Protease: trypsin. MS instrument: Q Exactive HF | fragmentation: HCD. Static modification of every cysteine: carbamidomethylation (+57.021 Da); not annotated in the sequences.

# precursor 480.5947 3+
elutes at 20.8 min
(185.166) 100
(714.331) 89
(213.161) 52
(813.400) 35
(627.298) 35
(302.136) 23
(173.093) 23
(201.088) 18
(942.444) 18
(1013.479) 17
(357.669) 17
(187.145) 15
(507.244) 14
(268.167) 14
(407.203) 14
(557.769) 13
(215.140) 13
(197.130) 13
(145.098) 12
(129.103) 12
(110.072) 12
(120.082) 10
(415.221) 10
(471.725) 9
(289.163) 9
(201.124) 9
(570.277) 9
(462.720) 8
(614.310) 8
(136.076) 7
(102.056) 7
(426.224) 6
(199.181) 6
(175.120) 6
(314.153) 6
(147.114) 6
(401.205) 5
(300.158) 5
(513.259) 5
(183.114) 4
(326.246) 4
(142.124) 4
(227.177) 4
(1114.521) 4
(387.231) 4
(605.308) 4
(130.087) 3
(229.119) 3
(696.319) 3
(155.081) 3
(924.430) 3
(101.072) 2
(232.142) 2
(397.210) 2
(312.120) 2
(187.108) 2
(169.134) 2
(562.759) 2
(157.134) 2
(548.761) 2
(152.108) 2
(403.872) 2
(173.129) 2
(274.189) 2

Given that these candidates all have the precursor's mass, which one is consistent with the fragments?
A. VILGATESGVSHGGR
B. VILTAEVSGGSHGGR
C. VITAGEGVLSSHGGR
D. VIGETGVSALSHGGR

B

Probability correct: 0.99
Matched peaks: 185.166 a2, 714.331 y8, 213.161 b2, 813.400 y9, 627.298 y7, 302.136 internal TAE, 173.093 internal TA, 201.088 internal AE, 942.444 y10, 1013.479 y11, 357.669 y8^2, 187.145 internal LT-28, 507.244 y11^2, 407.203 y9^2, 557.769 y12^2, 215.140 internal LT, 197.130 internal LT-18, 145.098 internal TA-28, 110.072 Imm-H, 415.221 internal LTAE, 471.725 y10^2, 289.163 y3, 201.124 internal EV-28, 570.277 y6, 462.720 y10-18^2, 614.310 y13^2, 102.056 Imm-E, 426.224 y4, 199.181 internal IL-28, 175.120 y1, 314.153 y7^2, 401.205 internal TAEV, 300.158 internal AEV, 513.259 y5, 326.246 b3, 227.177 internal IL, 1114.521 y12, 605.308 y13-18^2, 229.119 internal EV, 696.319 y8-18, 155.081 internal TA-18, 924.430 y10-18, 232.142 y2, 187.108 internal VS, 548.761 y12-18^2